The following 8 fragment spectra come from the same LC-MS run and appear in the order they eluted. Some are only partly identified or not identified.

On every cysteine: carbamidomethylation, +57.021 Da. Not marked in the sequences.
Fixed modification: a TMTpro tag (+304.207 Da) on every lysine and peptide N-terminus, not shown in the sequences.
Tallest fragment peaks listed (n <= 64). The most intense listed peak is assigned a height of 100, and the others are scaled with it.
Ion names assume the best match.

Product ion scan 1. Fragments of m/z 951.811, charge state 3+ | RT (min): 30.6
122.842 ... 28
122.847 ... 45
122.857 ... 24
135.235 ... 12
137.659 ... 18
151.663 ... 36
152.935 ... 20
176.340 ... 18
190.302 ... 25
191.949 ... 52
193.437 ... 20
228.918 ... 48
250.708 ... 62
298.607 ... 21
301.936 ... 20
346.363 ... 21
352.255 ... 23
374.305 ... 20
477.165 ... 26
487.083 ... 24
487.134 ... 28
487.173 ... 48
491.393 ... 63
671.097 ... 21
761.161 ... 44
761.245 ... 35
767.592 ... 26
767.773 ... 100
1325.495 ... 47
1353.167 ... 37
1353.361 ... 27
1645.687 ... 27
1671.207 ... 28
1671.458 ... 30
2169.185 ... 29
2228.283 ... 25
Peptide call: unidentified

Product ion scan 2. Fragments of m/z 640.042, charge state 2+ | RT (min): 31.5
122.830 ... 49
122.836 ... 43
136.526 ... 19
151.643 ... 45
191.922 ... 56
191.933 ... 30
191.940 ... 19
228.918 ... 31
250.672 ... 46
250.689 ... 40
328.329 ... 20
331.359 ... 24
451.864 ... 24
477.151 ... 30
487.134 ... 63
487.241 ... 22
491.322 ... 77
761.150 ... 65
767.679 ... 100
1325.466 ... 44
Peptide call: unknown

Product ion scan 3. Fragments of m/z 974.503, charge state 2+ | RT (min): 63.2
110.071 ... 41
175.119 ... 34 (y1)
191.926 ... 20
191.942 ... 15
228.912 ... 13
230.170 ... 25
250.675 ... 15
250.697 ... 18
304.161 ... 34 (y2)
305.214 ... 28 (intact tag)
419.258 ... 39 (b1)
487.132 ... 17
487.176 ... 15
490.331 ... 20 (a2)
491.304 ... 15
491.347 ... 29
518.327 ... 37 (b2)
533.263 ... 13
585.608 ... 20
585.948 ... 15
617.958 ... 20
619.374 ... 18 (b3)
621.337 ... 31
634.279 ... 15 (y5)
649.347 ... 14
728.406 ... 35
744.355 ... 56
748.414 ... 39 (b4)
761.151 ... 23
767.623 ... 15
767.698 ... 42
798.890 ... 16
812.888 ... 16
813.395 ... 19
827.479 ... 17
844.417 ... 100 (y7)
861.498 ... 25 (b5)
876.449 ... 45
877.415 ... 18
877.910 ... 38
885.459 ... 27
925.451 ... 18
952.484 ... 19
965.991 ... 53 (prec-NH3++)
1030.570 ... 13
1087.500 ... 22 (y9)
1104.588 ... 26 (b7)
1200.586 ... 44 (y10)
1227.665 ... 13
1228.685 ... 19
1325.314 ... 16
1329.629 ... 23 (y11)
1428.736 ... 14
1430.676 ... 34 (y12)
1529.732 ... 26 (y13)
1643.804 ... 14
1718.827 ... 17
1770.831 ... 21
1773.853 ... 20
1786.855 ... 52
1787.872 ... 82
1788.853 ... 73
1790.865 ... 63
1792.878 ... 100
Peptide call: NVTELNEPLSNEER (0.99)

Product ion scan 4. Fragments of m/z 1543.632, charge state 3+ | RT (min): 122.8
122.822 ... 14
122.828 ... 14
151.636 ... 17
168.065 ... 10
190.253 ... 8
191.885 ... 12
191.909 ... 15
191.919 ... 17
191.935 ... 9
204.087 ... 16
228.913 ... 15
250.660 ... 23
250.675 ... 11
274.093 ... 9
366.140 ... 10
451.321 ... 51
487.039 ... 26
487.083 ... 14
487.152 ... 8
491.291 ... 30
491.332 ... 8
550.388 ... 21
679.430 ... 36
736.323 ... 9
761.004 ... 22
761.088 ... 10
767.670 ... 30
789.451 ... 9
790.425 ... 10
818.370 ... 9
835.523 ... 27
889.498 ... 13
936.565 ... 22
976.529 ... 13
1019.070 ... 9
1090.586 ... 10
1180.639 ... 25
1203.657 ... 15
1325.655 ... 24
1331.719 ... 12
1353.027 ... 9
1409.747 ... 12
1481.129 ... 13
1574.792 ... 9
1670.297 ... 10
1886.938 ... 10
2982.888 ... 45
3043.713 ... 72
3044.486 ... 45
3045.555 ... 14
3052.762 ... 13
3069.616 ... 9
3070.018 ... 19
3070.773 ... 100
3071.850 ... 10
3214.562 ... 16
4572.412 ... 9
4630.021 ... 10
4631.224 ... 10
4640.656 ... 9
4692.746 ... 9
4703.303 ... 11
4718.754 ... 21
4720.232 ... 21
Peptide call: unassigned

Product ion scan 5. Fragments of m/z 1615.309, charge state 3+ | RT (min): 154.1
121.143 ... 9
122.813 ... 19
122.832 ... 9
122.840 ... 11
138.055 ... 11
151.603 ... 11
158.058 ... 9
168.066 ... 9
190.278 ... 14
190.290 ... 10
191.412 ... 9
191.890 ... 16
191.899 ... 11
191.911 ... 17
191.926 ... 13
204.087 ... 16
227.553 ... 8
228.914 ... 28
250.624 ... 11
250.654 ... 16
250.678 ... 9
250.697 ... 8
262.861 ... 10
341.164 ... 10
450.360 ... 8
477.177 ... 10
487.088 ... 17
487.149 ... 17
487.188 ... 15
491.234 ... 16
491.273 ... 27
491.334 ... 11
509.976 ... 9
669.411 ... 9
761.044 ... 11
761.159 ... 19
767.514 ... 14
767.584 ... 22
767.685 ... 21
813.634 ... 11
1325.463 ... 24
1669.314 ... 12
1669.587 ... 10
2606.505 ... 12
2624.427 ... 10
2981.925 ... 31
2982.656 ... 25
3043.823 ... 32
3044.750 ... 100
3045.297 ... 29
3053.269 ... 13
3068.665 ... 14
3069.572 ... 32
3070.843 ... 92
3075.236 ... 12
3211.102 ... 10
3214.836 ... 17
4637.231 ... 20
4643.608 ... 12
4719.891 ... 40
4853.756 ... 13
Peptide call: no reliable match

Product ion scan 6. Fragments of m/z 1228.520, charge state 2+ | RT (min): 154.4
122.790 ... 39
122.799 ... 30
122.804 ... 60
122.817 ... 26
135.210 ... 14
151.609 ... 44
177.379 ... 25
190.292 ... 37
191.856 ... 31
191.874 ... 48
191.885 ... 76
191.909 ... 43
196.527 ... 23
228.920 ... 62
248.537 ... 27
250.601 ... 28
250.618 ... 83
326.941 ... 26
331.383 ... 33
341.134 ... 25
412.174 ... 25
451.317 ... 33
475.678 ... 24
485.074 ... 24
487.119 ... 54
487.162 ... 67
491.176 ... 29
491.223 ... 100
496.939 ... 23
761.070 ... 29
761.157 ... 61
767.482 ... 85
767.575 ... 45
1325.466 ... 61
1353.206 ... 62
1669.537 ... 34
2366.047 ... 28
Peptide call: no peptide assigned

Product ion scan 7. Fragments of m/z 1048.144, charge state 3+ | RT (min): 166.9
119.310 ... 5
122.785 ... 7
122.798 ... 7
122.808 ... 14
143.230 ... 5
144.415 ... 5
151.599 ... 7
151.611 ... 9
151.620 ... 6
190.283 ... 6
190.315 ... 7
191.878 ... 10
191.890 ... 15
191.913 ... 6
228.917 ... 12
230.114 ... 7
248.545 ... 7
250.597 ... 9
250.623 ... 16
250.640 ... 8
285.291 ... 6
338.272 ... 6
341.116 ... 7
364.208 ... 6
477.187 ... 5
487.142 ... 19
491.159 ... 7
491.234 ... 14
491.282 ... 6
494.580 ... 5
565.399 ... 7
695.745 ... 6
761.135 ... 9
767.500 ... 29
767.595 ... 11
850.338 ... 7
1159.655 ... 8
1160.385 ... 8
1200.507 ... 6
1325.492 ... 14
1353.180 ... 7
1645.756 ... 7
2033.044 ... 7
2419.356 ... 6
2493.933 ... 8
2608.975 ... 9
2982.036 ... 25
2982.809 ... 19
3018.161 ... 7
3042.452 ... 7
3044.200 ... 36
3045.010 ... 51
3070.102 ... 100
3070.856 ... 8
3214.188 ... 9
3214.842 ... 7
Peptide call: no confident match

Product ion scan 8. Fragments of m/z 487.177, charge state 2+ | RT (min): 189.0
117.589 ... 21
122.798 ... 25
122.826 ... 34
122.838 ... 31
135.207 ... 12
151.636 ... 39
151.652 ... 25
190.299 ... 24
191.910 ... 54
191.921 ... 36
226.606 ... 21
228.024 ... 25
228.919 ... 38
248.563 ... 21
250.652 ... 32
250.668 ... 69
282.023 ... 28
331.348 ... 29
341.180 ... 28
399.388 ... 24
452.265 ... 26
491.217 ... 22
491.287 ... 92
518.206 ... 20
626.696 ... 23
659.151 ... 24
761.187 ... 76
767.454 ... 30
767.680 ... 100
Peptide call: unidentified

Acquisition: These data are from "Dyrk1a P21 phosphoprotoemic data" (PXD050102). The sample analysed here came from Mus musculus. Digestion enzyme: trypsin. Instrument and fragmentation method: Orbitrap Fusion, HCD.